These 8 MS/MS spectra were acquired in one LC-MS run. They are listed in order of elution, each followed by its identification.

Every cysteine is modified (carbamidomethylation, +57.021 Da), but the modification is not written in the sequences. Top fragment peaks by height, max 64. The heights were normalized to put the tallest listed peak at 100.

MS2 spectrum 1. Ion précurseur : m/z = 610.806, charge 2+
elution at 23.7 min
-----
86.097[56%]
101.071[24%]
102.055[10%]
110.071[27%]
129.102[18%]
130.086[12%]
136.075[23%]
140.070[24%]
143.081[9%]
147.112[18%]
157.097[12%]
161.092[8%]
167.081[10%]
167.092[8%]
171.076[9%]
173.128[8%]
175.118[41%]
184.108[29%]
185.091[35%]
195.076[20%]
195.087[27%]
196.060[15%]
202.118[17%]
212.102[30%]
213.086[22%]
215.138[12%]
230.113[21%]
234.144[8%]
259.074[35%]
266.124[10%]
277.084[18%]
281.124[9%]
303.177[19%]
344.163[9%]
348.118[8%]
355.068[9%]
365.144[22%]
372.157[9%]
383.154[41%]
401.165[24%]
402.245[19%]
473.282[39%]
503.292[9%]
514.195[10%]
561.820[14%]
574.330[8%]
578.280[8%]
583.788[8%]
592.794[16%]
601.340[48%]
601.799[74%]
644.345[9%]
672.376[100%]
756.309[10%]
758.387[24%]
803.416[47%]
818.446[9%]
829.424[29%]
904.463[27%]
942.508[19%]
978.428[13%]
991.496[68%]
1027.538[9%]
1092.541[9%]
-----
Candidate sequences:
- QTSTMAQAVQR - very high
Interpreted peaks:
-----
86.097[56%] <n/a>
101.071[24%] <a1+>
102.055[10%] <n/a>
110.071[27%] <n/a>
129.102[18%] <n/a>
130.086[12%] <n/a>
136.075[23%] <n/a>
140.070[24%] <n/a>
143.081[9%] <n/a>
147.112[18%] <n/a>
157.097[12%] <n/a>
161.092[8%] <n/a>
167.081[10%] <n/a>
167.092[8%] <n/a>
171.076[9%] <n/a>
173.128[8%] <n/a>
175.118[41%] <y1+>
184.108[29%] <n/a>
185.091[35%] <n/a>
195.076[20%] <n/a>
195.087[27%] <n/a>
196.060[15%] <n/a>
202.118[17%] <a2+>
212.102[30%] <b2-H2O+>
213.086[22%] <b2-NH3+>
215.138[12%] <n/a>
230.113[21%] <b2+>
234.144[8%] <n/a>
259.074[35%] <n/a>
266.124[10%] <n/a>
277.084[18%] <n/a>
281.124[9%] <n/a>
303.177[19%] <y2+>
344.163[9%] <n/a>
348.118[8%] <n/a>
355.068[9%] <n/a>
365.144[22%] <n/a>
372.157[9%] <n/a>
383.154[41%] <n/a>
401.165[24%] <b4-NH3+>
402.245[19%] <y3+>
473.282[39%] <y4+>
503.292[9%] <n/a>
514.195[10%] <n/a>
561.820[14%] <n/a>
574.330[8%] <n/a>
578.280[8%] <n/a>
583.788[8%] <n/a>
592.794[16%] <n/a>
601.340[48%] <y5+>
601.799[74%] <prec-H2O++>
644.345[9%] <n/a>
672.376[100%] <y6+>
756.309[10%] <n/a>
758.387[24%] <n/a>
803.416[47%] <y7+>
818.446[9%] <n/a>
829.424[29%] <n/a>
904.463[27%] <y8+>
942.508[19%] <n/a>
978.428[13%] <n/a>
991.496[68%] <y9+>
1027.538[9%] <n/a>
1092.541[9%] <y10+>
-----

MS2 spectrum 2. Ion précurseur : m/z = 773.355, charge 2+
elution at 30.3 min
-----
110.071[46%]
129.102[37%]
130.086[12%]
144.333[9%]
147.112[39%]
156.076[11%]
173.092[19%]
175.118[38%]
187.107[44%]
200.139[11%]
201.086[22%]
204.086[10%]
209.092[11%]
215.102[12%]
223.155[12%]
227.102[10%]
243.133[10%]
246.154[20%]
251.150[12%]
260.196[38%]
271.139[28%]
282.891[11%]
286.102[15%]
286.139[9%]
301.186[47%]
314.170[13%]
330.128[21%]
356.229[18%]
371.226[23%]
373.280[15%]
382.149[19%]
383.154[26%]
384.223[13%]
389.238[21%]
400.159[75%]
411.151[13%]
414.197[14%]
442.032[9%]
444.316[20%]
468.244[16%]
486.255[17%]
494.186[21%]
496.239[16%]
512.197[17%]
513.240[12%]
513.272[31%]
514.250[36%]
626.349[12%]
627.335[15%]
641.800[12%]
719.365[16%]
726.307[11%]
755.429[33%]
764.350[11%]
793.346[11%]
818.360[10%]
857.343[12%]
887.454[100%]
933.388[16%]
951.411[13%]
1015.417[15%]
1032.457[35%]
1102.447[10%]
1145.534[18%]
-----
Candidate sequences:
- EPSDTEPASAESVAR - high
Interpreted peaks:
-----
110.071[46%] <n/a>
129.102[37%] <n/a>
130.086[12%] <n/a>
144.333[9%] <n/a>
147.112[39%] <n/a>
156.076[11%] <n/a>
173.092[19%] <n/a>
175.118[38%] <y1+>
187.107[44%] <n/a>
200.139[11%] <n/a>
201.086[22%] <n/a>
204.086[10%] <n/a>
209.092[11%] <b2-H2O+>
215.102[12%] <n/a>
223.155[12%] <n/a>
227.102[10%] <b2+>
243.133[10%] <n/a>
246.154[20%] <y2+>
251.150[12%] <n/a>
260.196[38%] <n/a>
271.139[28%] <n/a>
282.891[11%] <n/a>
286.102[15%] <n/a>
286.139[9%] <a3+>
301.186[47%] <n/a>
314.170[13%] <n/a>
330.128[21%] <n/a>
356.229[18%] <n/a>
371.226[23%] <n/a>
373.280[15%] <n/a>
382.149[19%] <n/a>
383.154[26%] <n/a>
384.223[13%] <n/a>
389.238[21%] <n/a>
400.159[75%] <n/a>
411.151[13%] <b4-H2O+>
414.197[14%] <n/a>
442.032[9%] <n/a>
444.316[20%] <n/a>
468.244[16%] <n/a>
486.255[17%] <n/a>
494.186[21%] <n/a>
496.239[16%] <n/a>
512.197[17%] <b5-H2O+>
513.240[12%] <n/a>
513.272[31%] <n/a>
514.250[36%] <n/a>
626.349[12%] <n/a>
627.335[15%] <n/a>
641.800[12%] <n/a>
719.365[16%] <y7+>
726.307[11%] <n/a>
755.429[33%] <n/a>
764.350[11%] <prec-H2O++>
793.346[11%] <n/a>
818.360[10%] <n/a>
857.343[12%] <n/a>
887.454[100%] <y9+>
933.388[16%] <n/a>
951.411[13%] <n/a>
1015.417[15%] <n/a>
1032.457[35%] <n/a>
1102.447[10%] <n/a>
1145.534[18%] <n/a>
-----
Further peaks fit a co-eluting peptide: FDHIVDDSSNNPGK [z=2] - 147.112 is y1+; 301.186 is y3+; 400.159 is b3+; 513.240 is b4+; 818.360 is y8+; 933.388 is y9+; 1032.457 is y10+; 1145.534 is y11+

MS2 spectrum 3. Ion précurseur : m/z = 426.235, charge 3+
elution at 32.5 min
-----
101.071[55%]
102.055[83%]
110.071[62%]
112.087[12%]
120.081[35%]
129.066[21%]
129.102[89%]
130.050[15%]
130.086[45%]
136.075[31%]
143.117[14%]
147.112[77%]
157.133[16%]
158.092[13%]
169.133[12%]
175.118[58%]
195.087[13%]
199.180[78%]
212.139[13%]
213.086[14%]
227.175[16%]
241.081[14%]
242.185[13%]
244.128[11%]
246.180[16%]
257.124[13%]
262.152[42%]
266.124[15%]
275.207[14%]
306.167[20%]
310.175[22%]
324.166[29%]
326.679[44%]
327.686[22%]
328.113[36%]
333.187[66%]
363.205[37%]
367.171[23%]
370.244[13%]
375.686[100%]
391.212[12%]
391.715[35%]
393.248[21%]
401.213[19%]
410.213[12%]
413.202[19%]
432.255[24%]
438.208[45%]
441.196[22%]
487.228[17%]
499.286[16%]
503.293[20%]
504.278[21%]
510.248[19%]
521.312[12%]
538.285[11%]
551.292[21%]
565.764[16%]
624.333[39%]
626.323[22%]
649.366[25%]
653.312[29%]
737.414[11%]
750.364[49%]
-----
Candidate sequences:
- KLQEEGAQFVK - very high
Interpreted peaks:
-----
101.071[55%] <Imm-Q>
102.055[83%] <Imm-E>
110.071[62%] <n/a>
112.087[12%] <n/a>
120.081[35%] <Imm-F>
129.066[21%] <n/a>
129.102[89%] <y1-H2O+>
130.050[15%] <n/a>
130.086[45%] <y1-NH3+>
136.075[31%] <n/a>
143.117[14%] <n/a>
147.112[77%] <y1+>
157.133[16%] <n/a>
158.092[13%] <n/a>
169.133[12%] <n/a>
175.118[58%] <n/a>
195.087[13%] <n/a>
199.180[78%] <n/a>
212.139[13%] <n/a>
213.086[14%] <n/a>
227.175[16%] <n/a>
241.081[14%] <n/a>
242.185[13%] <b2+>
244.128[11%] <n/a>
246.180[16%] <y2+>
257.124[13%] <n/a>
262.152[42%] <n/a>
266.124[15%] <n/a>
275.207[14%] <n/a>
306.167[20%] <n/a>
310.175[22%] <n/a>
324.166[29%] <n/a>
326.679[44%] <n/a>
327.686[22%] <n/a>
328.113[36%] <n/a>
333.187[66%] <n/a>
363.205[37%] <n/a>
367.171[23%] <n/a>
370.244[13%] <b3+>
375.686[100%] <n/a>
391.212[12%] <n/a>
391.715[35%] <n/a>
393.248[21%] <y3+>
401.213[19%] <n/a>
410.213[12%] <n/a>
413.202[19%] <n/a>
432.255[24%] <n/a>
438.208[45%] <n/a>
441.196[22%] <n/a>
487.228[17%] <n/a>
499.286[16%] <b4+>
503.293[20%] <y4-H2O+>
504.278[21%] <y4-NH3+>
510.248[19%] <n/a>
521.312[12%] <y4+>
538.285[11%] <n/a>
551.292[21%] <n/a>
565.764[16%] <n/a>
624.333[39%] <n/a>
626.323[22%] <n/a>
649.366[25%] <y6+>
653.312[29%] <n/a>
737.414[11%] <n/a>
750.364[49%] <n/a>
-----

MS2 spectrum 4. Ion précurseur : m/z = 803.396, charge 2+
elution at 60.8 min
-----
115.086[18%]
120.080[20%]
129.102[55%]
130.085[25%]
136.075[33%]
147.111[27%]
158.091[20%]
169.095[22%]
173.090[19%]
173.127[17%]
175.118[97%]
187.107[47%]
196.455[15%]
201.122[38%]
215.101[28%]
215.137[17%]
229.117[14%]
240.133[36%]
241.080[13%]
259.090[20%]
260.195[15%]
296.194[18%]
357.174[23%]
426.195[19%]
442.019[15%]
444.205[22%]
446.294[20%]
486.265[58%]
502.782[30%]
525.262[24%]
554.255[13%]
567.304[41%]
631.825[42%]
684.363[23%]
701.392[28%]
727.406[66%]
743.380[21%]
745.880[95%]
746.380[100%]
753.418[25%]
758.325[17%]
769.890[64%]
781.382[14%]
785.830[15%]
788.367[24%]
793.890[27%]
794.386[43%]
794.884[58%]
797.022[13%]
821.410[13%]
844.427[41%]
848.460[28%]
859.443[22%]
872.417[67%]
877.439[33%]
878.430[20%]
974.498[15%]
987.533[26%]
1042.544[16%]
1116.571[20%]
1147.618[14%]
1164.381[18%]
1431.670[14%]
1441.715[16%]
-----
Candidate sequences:
- DVEEERFPTQLSR - very high
Interpreted peaks:
-----
115.086[18%] <n/a>
120.080[20%] <Imm-F>
129.102[55%] <n/a>
130.085[25%] <n/a>
136.075[33%] <n/a>
147.111[27%] <n/a>
158.091[20%] <y1-NH3+>
169.095[22%] <n/a>
173.090[19%] <n/a>
173.127[17%] <n/a>
175.118[97%] <y1+>
187.107[47%] <a2+>
196.455[15%] <n/a>
201.122[38%] <n/a>
215.101[28%] <b2+>
215.137[17%] <n/a>
229.117[14%] <n/a>
240.133[36%] <n/a>
241.080[13%] <n/a>
259.090[20%] <n/a>
260.195[15%] <n/a>
296.194[18%] <n/a>
357.174[23%] <n/a>
426.195[19%] <n/a>
442.019[15%] <n/a>
444.205[22%] <n/a>
446.294[20%] <n/a>
486.265[58%] <y4-NH3+>
502.782[30%] <y8++>
525.262[24%] <n/a>
554.255[13%] <n/a>
567.304[41%] <y9++>
631.825[42%] <y10++>
684.363[23%] <y6-NH3+>
701.392[28%] <y6+>
727.406[66%] <n/a>
743.380[21%] <n/a>
745.880[95%] <y12++>
746.380[100%] <y12++ isotope>
753.418[25%] <n/a>
758.325[17%] <b6+>
769.890[64%] <n/a>
781.382[14%] <n/a>
785.830[15%] <n/a>
788.367[24%] <n/a>
793.890[27%] <n/a>
794.386[43%] <prec-H2O++>
794.884[58%] <prec-NH3++>
797.022[13%] <n/a>
821.410[13%] <n/a>
844.427[41%] <n/a>
848.460[28%] <y7+>
859.443[22%] <n/a>
872.417[67%] <n/a>
877.439[33%] <n/a>
878.430[20%] <n/a>
974.498[15%] <n/a>
987.533[26%] <y8-NH3+>
1042.544[16%] <n/a>
1116.571[20%] <y9-NH3+>
1147.618[14%] <n/a>
1164.381[18%] <n/a>
1431.670[14%] <b12+>
1441.715[16%] <n/a>
-----

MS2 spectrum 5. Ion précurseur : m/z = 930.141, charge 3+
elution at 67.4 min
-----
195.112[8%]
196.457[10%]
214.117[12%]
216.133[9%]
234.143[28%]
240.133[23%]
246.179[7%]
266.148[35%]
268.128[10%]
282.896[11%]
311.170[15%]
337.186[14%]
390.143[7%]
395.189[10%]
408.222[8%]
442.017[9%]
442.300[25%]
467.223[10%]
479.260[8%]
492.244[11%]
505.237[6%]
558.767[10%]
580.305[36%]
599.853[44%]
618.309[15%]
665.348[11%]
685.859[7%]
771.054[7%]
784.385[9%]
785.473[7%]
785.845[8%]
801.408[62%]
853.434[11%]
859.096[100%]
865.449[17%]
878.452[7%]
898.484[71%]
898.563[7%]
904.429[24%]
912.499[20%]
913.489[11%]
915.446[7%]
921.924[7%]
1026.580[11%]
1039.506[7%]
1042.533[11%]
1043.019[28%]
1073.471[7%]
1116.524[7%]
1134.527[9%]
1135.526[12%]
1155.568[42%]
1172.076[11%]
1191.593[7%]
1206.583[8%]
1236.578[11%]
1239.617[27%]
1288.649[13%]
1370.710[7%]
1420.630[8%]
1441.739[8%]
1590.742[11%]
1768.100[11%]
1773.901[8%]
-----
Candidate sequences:
- AAAPPAPEPAAASSSAASGAEKPPLLEDSK - high
Interpreted peaks:
-----
195.112[8%] <n/a>
196.457[10%] <n/a>
214.117[12%] <b3+>
216.133[9%] <y2-H2O+>
234.143[28%] <y2+>
240.133[23%] <int AAP>
246.179[7%] <n/a>
266.148[35%] <int APP>
268.128[10%] <n/a>
282.896[11%] <n/a>
311.170[15%] <b4+>
337.186[14%] <int AAPP>
390.143[7%] <n/a>
395.189[10%] <int PAPE>
408.222[8%] <b5+>
442.017[9%] <n/a>
442.300[25%] <n/a>
467.223[10%] <n/a>
479.260[8%] <b6+>
492.244[11%] <int PPAPE>
505.237[6%] <n/a>
558.767[10%] <n/a>
580.305[36%] <n/a>
599.853[44%] <n/a>
618.309[15%] <n/a>
665.348[11%] <int PPLLED>
685.859[7%] <y13++>
771.054[7%] <n/a>
784.385[9%] <n/a>
785.473[7%] <n/a>
785.845[8%] <n/a>
801.408[62%] <n/a>
853.434[11%] <n/a>
859.096[100%] <y27+++>
865.449[17%] <n/a>
878.452[7%] <n/a>
898.484[71%] <y8+>
898.563[7%] <n/a>
904.429[24%] <n/a>
912.499[20%] <n/a>
913.489[11%] <n/a>
915.446[7%] <n/a>
921.924[7%] <n/a>
1026.580[11%] <y9+>
1039.506[7%] <n/a>
1042.533[11%] <y22++>
1043.019[28%] <b24++>
1073.471[7%] <n/a>
1116.524[7%] <n/a>
1134.527[9%] <n/a>
1135.526[12%] <n/a>
1155.568[42%] <y24++>
1172.076[11%] <n/a>
1191.593[7%] <n/a>
1206.583[8%] <n/a>
1236.578[11%] <n/a>
1239.617[27%] <y26++>
1288.649[13%] <n/a>
1370.710[7%] <y13+>
1420.630[8%] <n/a>
1441.739[8%] <y14+>
1590.742[11%] <n/a>
1768.100[11%] <n/a>
1773.901[8%] <n/a>
-----

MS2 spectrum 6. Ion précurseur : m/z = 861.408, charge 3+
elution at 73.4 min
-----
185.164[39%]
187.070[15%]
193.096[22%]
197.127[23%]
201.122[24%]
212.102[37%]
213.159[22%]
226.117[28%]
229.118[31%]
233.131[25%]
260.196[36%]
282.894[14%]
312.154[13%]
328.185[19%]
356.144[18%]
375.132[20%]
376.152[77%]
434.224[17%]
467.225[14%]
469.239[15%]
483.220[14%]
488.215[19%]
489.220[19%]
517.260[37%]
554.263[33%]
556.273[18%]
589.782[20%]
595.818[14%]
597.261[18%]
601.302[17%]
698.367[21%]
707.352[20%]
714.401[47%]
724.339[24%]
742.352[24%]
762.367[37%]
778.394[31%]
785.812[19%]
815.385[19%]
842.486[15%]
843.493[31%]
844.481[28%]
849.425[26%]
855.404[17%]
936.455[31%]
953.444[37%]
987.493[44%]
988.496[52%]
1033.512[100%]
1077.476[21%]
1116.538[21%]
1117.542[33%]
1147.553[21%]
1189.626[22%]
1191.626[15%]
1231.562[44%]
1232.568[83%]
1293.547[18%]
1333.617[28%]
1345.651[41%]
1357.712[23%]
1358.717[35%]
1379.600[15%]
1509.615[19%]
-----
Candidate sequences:
- APTAGASWPNPGAAGENPSAATTAASEK - high
Interpreted peaks:
-----
185.164[39%] <n/a>
187.070[15%] <n/a>
193.096[22%] <n/a>
197.127[23%] <n/a>
201.122[24%] <n/a>
212.102[37%] <n/a>
213.159[22%] <n/a>
226.117[28%] <int PGA>
229.118[31%] <n/a>
233.131[25%] <n/a>
260.196[36%] <n/a>
282.894[14%] <n/a>
312.154[13%] <n/a>
328.185[19%] <n/a>
356.144[18%] <n/a>
375.132[20%] <n/a>
376.152[77%] <n/a>
434.224[17%] <y4+>
467.225[14%] <n/a>
469.239[15%] <b6+>
483.220[14%] <int PGAAGE>
488.215[19%] <n/a>
489.220[19%] <n/a>
517.260[37%] <y11++>
554.263[33%] <n/a>
556.273[18%] <b7+>
589.782[20%] <n/a>
595.818[14%] <n/a>
597.261[18%] <n/a>
601.302[17%] <n/a>
698.367[21%] <n/a>
707.352[20%] <y7+>
714.401[47%] <n/a>
724.339[24%] <b8-H2O+>
742.352[24%] <b8+>
762.367[37%] <n/a>
778.394[31%] <y8+>
785.812[19%] <n/a>
815.385[19%] <y18++>
842.486[15%] <n/a>
843.493[31%] <n/a>
844.481[28%] <n/a>
849.425[26%] <y9+>
855.404[17%] <prec-H2O+++>
936.455[31%] <y10+>
953.444[37%] <b10+>
987.493[44%] <n/a>
988.496[52%] <n/a>
1033.512[100%] <y11+>
1077.476[21%] <n/a>
1116.538[21%] <n/a>
1117.542[33%] <n/a>
1147.553[21%] <y12+>
1189.626[22%] <n/a>
1191.626[15%] <n/a>
1231.562[44%] <n/a>
1232.568[83%] <b14-NH3+>
1293.547[18%] <n/a>
1333.617[28%] <y14+>
1345.651[41%] <n/a>
1357.712[23%] <n/a>
1358.717[35%] <n/a>
1379.600[15%] <n/a>
1509.615[19%] <n/a>
-----
Further peaks fit a co-eluting peptide: VEM(+15.99)IDEGSEPEEVIK [z=2] - 229.118 is b2+; 260.196 is y2+; 376.152 is b3+; 714.401 is y6+; 987.493 is y9+; 1116.538 is y10+; 1231.562 is y11+

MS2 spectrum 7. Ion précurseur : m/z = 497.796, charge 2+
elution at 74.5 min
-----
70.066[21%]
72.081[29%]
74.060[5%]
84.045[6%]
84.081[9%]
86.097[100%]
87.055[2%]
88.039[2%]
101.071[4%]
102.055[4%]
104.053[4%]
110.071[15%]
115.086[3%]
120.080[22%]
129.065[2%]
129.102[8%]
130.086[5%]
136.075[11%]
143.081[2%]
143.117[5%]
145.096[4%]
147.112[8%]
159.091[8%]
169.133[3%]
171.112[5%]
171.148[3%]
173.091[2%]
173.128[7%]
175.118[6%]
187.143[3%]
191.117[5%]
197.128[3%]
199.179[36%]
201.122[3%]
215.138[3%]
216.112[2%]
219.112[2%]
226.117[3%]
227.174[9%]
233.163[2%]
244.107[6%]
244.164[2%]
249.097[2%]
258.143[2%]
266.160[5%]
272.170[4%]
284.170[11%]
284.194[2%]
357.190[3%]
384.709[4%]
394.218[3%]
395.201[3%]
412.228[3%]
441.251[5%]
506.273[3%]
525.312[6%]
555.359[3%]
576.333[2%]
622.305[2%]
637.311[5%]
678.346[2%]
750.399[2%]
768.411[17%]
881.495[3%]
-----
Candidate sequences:
- LLGWIQHK - very high
Interpreted peaks:
-----
70.066[21%] <n/a>
72.081[29%] <n/a>
74.060[5%] <n/a>
84.045[6%] <Imm-Q-NH3>
84.081[9%] <Imm-K-NH3>
86.097[100%] <Imm-L/I>
87.055[2%] <n/a>
88.039[2%] <n/a>
101.071[4%] <Imm-Q>
102.055[4%] <n/a>
104.053[4%] <n/a>
110.071[15%] <Imm-H>
115.086[3%] <n/a>
120.080[22%] <n/a>
129.065[2%] <n/a>
129.102[8%] <y1-H2O+>
130.086[5%] <y1-NH3+>
136.075[11%] <n/a>
143.081[2%] <n/a>
143.117[5%] <int LG-CO>
145.096[4%] <n/a>
147.112[8%] <y1+>
159.091[8%] <Imm-W>
169.133[3%] <n/a>
171.112[5%] <int LG>
171.148[3%] <n/a>
173.091[2%] <n/a>
173.128[7%] <n/a>
175.118[6%] <n/a>
187.143[3%] <n/a>
191.117[5%] <n/a>
197.128[3%] <n/a>
199.179[36%] <a2+>
201.122[3%] <n/a>
215.138[3%] <n/a>
216.112[2%] <int GW-CO>
219.112[2%] <n/a>
226.117[3%] <n/a>
227.174[9%] <b2+>
233.163[2%] <n/a>
244.107[6%] <int GW>
244.164[2%] <n/a>
249.097[2%] <n/a>
258.143[2%] <n/a>
266.160[5%] <y2-H2O+>
272.170[4%] <n/a>
284.170[11%] <y2+>
284.194[2%] <b3+>
357.190[3%] <int LGW>
384.709[4%] <y6++>
394.218[3%] <y3-H2O+>
395.201[3%] <y3-NH3+>
412.228[3%] <y3+>
441.251[5%] <y7++>
506.273[3%] <n/a>
525.312[6%] <y4+>
555.359[3%] <n/a>
576.333[2%] <n/a>
622.305[2%] <n/a>
637.311[5%] <n/a>
678.346[2%] <n/a>
750.399[2%] <n/a>
768.411[17%] <y6+>
881.495[3%] <y7+>
-----

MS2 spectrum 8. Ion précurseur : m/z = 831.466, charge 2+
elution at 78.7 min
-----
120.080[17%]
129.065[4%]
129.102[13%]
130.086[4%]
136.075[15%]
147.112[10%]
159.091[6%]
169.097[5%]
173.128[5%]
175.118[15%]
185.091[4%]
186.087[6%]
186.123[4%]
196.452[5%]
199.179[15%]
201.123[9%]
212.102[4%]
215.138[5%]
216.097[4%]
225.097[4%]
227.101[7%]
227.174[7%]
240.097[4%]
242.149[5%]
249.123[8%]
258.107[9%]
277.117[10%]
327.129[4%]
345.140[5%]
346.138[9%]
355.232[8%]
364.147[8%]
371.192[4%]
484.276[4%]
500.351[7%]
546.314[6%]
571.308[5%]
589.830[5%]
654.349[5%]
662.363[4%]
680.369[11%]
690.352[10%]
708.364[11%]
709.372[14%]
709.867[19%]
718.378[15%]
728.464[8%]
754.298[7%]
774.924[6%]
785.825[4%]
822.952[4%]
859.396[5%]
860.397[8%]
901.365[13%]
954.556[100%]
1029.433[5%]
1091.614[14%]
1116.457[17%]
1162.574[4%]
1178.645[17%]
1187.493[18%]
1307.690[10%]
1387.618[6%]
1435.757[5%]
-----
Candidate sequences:
- LIQESHPEVELIVR - very high
Interpreted peaks:
-----
120.080[17%] <n/a>
129.065[4%] <n/a>
129.102[13%] <n/a>
130.086[4%] <n/a>
136.075[15%] <n/a>
147.112[10%] <n/a>
159.091[6%] <n/a>
169.097[5%] <n/a>
173.128[5%] <n/a>
175.118[15%] <y1+>
185.091[4%] <n/a>
186.087[6%] <n/a>
186.123[4%] <n/a>
196.452[5%] <n/a>
199.179[15%] <a2+>
201.123[9%] <n/a>
212.102[4%] <n/a>
215.138[5%] <n/a>
216.097[4%] <n/a>
225.097[4%] <int SH>
227.101[7%] <int PE>
227.174[7%] <b2+>
240.097[4%] <int QE-H2O>
242.149[5%] <int IQ>
249.123[8%] <n/a>
258.107[9%] <int QE>
277.117[10%] <n/a>
327.129[4%] <int QES-H2O>
345.140[5%] <int QES>
346.138[9%] <n/a>
355.232[8%] <b3+>
364.147[8%] <n/a>
371.192[4%] <int IQE>
484.276[4%] <b4+>
500.351[7%] <y4+>
546.314[6%] <y9++>
571.308[5%] <b5+>
589.830[5%] <y10++>
654.349[5%] <y11++>
662.363[4%] <n/a>
680.369[11%] <a6+>
690.352[10%] <b6-H2O+>
708.364[11%] <b6+>
709.372[14%] <y12-H2O++>
709.867[19%] <y12-NH3++>
718.378[15%] <y12++>
728.464[8%] <y6+>
754.298[7%] <n/a>
774.924[6%] <y13++>
785.825[4%] <n/a>
822.952[4%] <prec-NH3++>
859.396[5%] <n/a>
860.397[8%] <n/a>
901.365[13%] <n/a>
954.556[100%] <y8+>
1029.433[5%] <n/a>
1091.614[14%] <y9+>
1116.457[17%] <n/a>
1162.574[4%] <b10+>
1178.645[17%] <y10+>
1187.493[18%] <n/a>
1307.690[10%] <y11+>
1387.618[6%] <n/a>
1435.757[5%] <y12+>
-----
Further peaks fit a co-eluting peptide: FESLASQFSDCSSAK [z=2] - 147.112 is y1+; 277.117 is b2+; 364.147 is b3+; 754.298 is y7+; 901.365 is y8+; 1029.433 is y9+; 1116.457 is y10+; 1187.493 is y11+; 1387.618 is y13+

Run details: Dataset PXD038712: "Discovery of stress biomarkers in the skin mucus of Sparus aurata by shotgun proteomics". Source species: Sparus aurata. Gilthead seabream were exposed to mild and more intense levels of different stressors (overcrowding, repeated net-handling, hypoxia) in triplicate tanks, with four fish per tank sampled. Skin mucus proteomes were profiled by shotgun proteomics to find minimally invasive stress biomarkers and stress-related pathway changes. Recorded for this sample: material: skin mucus; treatment: hypoxia. Digest: trypsin. Mass spectrometer: Q Exactive.